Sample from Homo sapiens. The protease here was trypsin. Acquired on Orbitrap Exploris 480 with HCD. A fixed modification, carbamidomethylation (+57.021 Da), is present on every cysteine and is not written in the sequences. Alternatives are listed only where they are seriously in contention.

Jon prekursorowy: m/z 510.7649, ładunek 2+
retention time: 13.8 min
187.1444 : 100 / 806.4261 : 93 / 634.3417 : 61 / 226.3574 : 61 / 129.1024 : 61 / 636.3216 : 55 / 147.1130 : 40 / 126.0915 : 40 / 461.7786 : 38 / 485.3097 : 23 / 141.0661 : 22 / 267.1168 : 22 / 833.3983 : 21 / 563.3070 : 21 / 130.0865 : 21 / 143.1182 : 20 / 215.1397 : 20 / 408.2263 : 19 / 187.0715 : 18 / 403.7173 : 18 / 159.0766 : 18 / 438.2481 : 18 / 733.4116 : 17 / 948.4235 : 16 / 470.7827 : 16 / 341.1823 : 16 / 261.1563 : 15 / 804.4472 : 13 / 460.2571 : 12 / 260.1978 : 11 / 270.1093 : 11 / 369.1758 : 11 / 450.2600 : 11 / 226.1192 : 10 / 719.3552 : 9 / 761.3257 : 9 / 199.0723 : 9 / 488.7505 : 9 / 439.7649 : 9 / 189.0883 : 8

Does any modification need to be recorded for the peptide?
No modifications to list.

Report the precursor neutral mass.
Neutral mass = 2 × (m/z − 1.00728) = 1019.515 Da.

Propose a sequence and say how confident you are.
ESAVASTEVK
Estimated confidence: 99%

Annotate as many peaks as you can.
147.1130: y1 | 563.3070: y5 | 634.3417: y6 | 733.4116: y7 | 804.4472: y8 | 129.1024: y1-H2O | 130.0865: y1-NH3 | 199.0723: b2-H2O | 270.1093: b3-H2O | 369.1758: b4-H2O | 189.0883: a2